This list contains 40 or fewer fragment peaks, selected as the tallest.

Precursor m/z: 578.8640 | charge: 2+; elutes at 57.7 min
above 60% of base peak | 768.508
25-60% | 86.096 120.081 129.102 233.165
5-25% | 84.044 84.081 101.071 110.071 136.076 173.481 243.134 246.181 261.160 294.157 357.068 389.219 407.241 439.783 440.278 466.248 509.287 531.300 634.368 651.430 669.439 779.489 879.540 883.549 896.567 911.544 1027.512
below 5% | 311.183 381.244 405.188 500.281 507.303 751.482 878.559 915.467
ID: FLQPGRLVKV
How sure: 0.90
PTMs: none | Chemical formula: C55H93N15O12 | Calculated mass: 1155.7128 Da | Precursor mass error: +0.5 ppm | Bond coverage: 3 of 9 | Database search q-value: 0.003 | Protein: Exosome RNA helicase MTR4 (MTREX, P42285) | Protein positions: 653-662 | Organism: Homo sapiens | Neutral mass: 1155.713 Da | Residues whose order the peaks leave open: F1-L2, P4-V8, K9-V10
Annotated peaks:
246.181,y2
768.508,y7
896.567,y8
261.160,b2
389.219,b3
911.544,b8
751.482,y7-NH3
879.540,y8-NH3
440.278,y8-NH3++
233.165,a2
883.549,a8
311.183,int. PGR
651.430,int. PGRLVK
84.044,immonium Q-NH3
84.081,immonium K-NH3
86.096,immonium L/I
101.071,immonium Q
120.081,immonium F

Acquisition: Species: Homo sapiens. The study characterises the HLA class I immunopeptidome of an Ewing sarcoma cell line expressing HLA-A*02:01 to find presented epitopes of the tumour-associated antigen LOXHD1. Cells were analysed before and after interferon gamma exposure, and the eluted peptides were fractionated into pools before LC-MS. Sample details: run type: fraction series; strain: SK-N-MC expressing HLA-A*02:01; material: cells; health: Ewing sarcoma; treatment: interferon gamma; dose: 100 IU/mL; time: 24 h; extract: HLA class I peptides (bb7.2 immunoprecipitation); fraction: 2. The experiment did not involve protease digestion of the sample. Spectra were acquired by HCD fragmentation; the instrument was Orbitrap Fusion.